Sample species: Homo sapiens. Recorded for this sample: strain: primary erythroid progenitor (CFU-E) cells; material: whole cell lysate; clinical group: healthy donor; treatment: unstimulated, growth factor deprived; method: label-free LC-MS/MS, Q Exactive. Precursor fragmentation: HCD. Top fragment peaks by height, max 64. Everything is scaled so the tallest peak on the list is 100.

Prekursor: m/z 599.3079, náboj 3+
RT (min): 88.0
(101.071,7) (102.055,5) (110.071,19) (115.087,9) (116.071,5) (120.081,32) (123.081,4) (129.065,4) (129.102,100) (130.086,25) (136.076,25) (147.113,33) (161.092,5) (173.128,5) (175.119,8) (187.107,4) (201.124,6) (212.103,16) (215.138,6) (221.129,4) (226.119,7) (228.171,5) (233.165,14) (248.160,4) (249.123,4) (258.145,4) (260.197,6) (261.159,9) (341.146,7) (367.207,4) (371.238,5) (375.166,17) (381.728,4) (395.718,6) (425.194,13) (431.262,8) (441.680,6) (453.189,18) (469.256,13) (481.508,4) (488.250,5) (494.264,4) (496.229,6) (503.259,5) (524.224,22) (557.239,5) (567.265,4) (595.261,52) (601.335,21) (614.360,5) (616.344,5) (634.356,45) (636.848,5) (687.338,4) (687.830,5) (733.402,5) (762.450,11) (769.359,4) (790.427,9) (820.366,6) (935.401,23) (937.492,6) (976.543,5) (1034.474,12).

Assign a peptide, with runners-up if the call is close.
(-17.03)-QGFHAAPQDVKPNYLK (prob. 0.99)

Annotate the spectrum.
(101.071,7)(immonium Q) (102.055,5)(unknown) (110.071,19)(immonium H) (115.087,9)(unknown) (116.071,5)(unknown) (120.081,32)(immonium F) (123.081,4)(unknown) (129.065,4)(unknown) (129.102,100)(y1-H2O) (130.086,25)(y1-NH3) (136.076,25)(immonium Y) (147.113,33)(y1) (161.092,5)(unknown) (173.128,5)(unknown) (175.119,8)(unknown) (187.107,4)(unknown) (201.124,6)(unknown) (212.103,16)(int. PN) (215.138,6)(unknown) (221.129,4)(unknown) (226.119,7)(int. PQ) (228.171,5)(int. VK) (233.165,14)(unknown) (248.160,4)(unknown) (249.123,4)(unknown) (258.145,4)(unknown) (260.197,6)(y2) (261.159,9)(unknown) (341.146,7)(int. PQD) (367.207,4)(unknown) (371.238,5)(unknown) (375.166,17)(int. PNY) (381.728,4)(y6++) (395.718,6)(unknown) (425.194,13)(a4) (431.262,8)(y7++) (441.680,6)(unknown) (453.189,18)(b4) (469.256,13)(unknown) (481.508,4)(unknown) (488.250,5)(int. PNYL) (494.264,4)(y13+++) (496.229,6)(a5) (503.259,5)(int. KPNY) (524.224,22)(b5) (557.239,5)(unknown) (567.265,4)(a6) (595.261,52)(b6) (601.335,21)(y10++) (614.360,5)(unknown) (616.344,5)(unknown) (634.356,45)(y5) (636.848,5)(y11++) (687.338,4)(b13++) (687.830,5)(unknown) (733.402,5)(unknown) (762.450,11)(y6) (769.359,4)(unknown) (790.427,9)(unknown) (820.366,6)(b8) (935.401,23)(b9) (937.492,6)(unknown) (976.543,5)(y8) (1034.474,12)(b10).